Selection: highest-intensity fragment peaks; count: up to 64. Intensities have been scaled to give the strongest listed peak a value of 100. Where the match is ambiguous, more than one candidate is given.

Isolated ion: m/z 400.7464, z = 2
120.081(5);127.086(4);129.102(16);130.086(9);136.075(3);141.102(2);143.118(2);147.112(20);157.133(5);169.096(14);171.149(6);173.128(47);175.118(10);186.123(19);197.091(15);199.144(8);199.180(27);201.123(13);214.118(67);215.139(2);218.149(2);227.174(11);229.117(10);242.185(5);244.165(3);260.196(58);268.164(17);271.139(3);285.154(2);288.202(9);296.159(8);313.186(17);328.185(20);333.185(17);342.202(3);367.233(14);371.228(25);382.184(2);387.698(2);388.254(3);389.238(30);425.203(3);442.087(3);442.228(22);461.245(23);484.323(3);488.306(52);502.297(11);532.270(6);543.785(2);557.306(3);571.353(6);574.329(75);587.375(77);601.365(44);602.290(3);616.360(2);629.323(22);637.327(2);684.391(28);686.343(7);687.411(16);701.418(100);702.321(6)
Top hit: VNVVEIK - 99%
PTMs: none; Monoisotopic mass: 799.4804 Da; Precursor mass error: -2.6 ppm; Bonds covered: 6 of 6; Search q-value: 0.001; Neutral mass: 799.478 Da
Peak annotations: 129.102 -> y1-H2O, 130.086 -> y1-NH3, 147.112 -> y1, 171.149 -> internal VV-CO, 186.123 -> a2, 197.091 -> b2-NH3, 199.144 -> internal VV, 201.123 -> internal VE-CO, 214.118 -> b2, 229.117 -> internal VE, 242.185 -> y2-H2O, 260.196 -> y2, 296.159 -> b3-NH3, 313.186 -> b3, 328.185 -> internal VVE, 342.202 -> internal VEI, 371.228 -> y3-H2O, 389.238 -> y3, 442.228 -> internal NVVE, 488.306 -> y4, 587.375 -> y5, 684.391 -> y6-NH3, 701.418 -> y6

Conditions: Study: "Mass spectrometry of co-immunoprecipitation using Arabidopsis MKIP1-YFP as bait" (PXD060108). The material is from Arabidopsis thaliana. Sample details: strain: Col-0; extract: anti-YFP co-immunoprecipitate. Enzyme: trypsin. The experiment used Q Exactive as its mass spectrometer. Peaks come from MaxQuant's processed lists, in which most multiply charged fragments are given as 1+.